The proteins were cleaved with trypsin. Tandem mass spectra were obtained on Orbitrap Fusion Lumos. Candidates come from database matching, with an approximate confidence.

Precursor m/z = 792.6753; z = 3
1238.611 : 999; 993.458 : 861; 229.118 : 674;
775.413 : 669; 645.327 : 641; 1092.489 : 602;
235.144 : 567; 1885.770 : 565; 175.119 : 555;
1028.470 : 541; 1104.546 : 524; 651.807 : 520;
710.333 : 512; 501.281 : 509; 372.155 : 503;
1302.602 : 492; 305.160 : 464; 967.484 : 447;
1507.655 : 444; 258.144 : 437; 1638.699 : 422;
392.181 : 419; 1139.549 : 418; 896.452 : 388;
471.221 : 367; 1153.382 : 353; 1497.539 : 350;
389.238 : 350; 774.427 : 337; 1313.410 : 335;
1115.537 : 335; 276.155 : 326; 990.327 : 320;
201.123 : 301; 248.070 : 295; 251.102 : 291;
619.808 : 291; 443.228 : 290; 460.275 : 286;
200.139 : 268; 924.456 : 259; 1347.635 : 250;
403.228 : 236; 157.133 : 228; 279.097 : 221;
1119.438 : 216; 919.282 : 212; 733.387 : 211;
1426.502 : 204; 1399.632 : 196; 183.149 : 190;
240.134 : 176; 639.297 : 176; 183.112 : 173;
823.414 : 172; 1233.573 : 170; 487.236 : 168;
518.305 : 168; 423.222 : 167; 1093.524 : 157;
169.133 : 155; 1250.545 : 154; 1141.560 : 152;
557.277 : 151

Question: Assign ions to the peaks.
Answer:
- 229.118: b2
- 1885.770: y15
- 1104.546: y9
- 967.484: y8
- 1507.655: y12
- 258.144: y2-18
- 1638.699: y13
- 392.181: b3
- 896.452: y7
- 389.238: y3
- 276.155: y2
- 201.123: a2
- 460.275: y4
- 1347.635: y11
- 733.387: y6
- 1233.573: y10

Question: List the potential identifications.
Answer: LDYVSC[+57.0215]MC[+57.0215]NEHAYC[+57.0215]LALEK
Match probability: 0.99
Other possibilities: none close
Probably co-isolated: FGIQSQTIATDFEK/2 at m/z 792.90, with y3 423.222, y5 639.297, y6 710.333, y7 823.414, y10 1139.549